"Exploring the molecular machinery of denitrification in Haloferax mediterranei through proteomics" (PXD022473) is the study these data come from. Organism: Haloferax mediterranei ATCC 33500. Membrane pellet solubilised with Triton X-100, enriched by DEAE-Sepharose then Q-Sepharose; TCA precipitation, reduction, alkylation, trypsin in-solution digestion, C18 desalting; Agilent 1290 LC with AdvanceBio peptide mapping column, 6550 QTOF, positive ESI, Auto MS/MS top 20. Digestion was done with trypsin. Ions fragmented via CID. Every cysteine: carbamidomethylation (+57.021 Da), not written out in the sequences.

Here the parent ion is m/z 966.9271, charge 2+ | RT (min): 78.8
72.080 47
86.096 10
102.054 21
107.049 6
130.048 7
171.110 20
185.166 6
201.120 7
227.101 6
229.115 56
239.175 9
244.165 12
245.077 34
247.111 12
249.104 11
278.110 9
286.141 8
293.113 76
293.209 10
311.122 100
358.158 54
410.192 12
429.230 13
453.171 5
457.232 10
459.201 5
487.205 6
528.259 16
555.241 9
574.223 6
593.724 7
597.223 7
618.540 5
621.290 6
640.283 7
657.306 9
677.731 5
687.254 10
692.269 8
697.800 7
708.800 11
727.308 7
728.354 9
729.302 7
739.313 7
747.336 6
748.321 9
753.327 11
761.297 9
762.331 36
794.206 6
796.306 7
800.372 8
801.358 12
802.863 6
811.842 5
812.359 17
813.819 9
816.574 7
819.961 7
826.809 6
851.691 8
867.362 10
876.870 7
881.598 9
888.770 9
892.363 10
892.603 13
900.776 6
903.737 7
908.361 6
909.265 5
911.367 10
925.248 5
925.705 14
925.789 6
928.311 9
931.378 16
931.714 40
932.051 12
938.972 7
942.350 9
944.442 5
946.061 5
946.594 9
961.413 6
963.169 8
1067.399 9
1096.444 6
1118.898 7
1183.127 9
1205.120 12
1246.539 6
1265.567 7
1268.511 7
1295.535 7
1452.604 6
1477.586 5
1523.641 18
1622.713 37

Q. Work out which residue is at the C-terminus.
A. Tyrosine, i.e. Y.

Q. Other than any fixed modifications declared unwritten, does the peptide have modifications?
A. No reportable modification.

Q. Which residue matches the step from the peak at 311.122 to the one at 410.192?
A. Taking the difference yields 99.070, in agreement with valine (V), residue mass 99.068.

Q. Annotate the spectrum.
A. {"y2 +EY": 311.122, "y3 +V": 410.192, "y8": 961.413, "b2 +DE": 245.077, "b3 +L": 358.158, "b4 +V": 457.232, "b5 +A": 528.259, "b6 +E": 657.306, "b7 +A": 728.354, "b10++ +EDH": 555.241, "b13 +IDD": 1452.604, "b14 +A": 1523.641, "b14++": 762.331, "b15 +V": 1622.713, "y2-H2O": 293.113, "b14-H2O++": 753.327, "b15-H2O++": 802.863, "b16-H2O++": 867.362, "a4": 429.230, "internal-DAV": 286.141, "internal-AEDH": 453.171, "immonium V": 72.080, "immonium L/I": 86.096, "immonium E": 102.054}

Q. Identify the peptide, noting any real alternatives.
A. DELVAEAEDHIDDAVEY
Est. probability: 0.99

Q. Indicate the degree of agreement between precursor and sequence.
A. The calculated m/z is 966.9209, so the error is +6.4 ppm.

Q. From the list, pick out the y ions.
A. y2, y3 and y8.

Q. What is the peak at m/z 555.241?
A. m/z 555.241 is due to b10++, that is, the first 10 residues (DELVAEAEDH), charge 2+.